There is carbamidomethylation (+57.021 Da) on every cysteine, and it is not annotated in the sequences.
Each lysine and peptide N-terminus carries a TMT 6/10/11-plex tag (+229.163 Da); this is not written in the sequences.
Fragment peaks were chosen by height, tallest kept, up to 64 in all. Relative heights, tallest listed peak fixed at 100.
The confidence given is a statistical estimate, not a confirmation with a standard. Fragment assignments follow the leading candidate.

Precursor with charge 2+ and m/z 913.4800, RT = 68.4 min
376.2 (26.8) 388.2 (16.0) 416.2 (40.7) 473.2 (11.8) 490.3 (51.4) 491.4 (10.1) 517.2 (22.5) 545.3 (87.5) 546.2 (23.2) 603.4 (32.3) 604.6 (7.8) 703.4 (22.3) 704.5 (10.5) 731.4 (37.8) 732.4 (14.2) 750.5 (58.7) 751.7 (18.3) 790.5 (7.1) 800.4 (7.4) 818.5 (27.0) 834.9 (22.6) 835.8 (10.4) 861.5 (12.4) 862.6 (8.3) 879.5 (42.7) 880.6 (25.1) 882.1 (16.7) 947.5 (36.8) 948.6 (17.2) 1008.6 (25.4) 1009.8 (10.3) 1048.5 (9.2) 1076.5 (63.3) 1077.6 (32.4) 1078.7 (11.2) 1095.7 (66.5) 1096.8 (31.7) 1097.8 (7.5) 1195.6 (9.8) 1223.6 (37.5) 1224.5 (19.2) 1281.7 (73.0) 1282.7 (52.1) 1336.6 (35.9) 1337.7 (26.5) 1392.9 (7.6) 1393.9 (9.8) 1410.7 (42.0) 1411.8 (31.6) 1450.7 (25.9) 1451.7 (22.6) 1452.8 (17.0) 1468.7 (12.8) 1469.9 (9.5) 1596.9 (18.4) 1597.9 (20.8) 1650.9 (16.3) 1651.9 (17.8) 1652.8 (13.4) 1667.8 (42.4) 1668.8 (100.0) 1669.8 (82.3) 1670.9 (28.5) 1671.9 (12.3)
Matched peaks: 376.2 y1 +K | 490.3 y2 +N | 603.4 y3 +L | 750.5 y4 +F | 879.5 y5 +E | 1008.6 y6 +E | 1095.7 y7 +S | 1281.7 y8 +W | 1410.7 y9 +E | 416.2 b1 +W | 545.3 b2 +E | 731.4 b3 +W | 818.5 b4 +S | 947.5 b5 +E | 1076.5 b6 +E | 1223.6 b7 +F | 1336.6 b8 +L | 1450.7 b9 +N | 473.2 y2-NH3 | 861.5 y5-H2O | 800.4 b4-H2O | 388.2 a1 | 517.2 a2 | 703.4 a3 | 790.5 a4 | 1048.5 a6 | 1195.6 a7 | 491.4 y2+i | 546.2 b2+i | 732.4 b3+i | 751.7 y4+i | 862.6 y5-H2O+i | 880.6 y5+i | 948.6 b5+i | 1009.8 y6+i | 1077.6 b6+i | 1096.8 y7+i | 1224.5 b7+i | 1282.7 y8+i | 1337.7 b8+i | 1411.8 y9+i | 1451.7 b9+i
Candidate sequences:
* WEWSEEFLNK - 0.99
Elemental formula: C81[13C]8H126N16[15N]2O23
Calculated mass: 1824.9452 Da
Matched intensity: 72%
Species: Pelagomonas calceolata
Observed mass: 1824.945 Da

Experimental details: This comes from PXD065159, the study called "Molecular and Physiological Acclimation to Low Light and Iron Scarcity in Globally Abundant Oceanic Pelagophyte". The sample material stems from Pelagomonas calceolata. Sample details: strain: CCMP1756; material: cells; medium: Aquil synthetic seawater; mixed conditions: iron replete, deplete and resupply at high and low light, day and night, plus pooled reference; fraction: 3. The protein sample was treated with trypsin for digestion. Instrument and fragmentation method: LTQ Orbitrap Velos, CID. Fragments were measured at unit resolution, so match them within 0.5 m/z.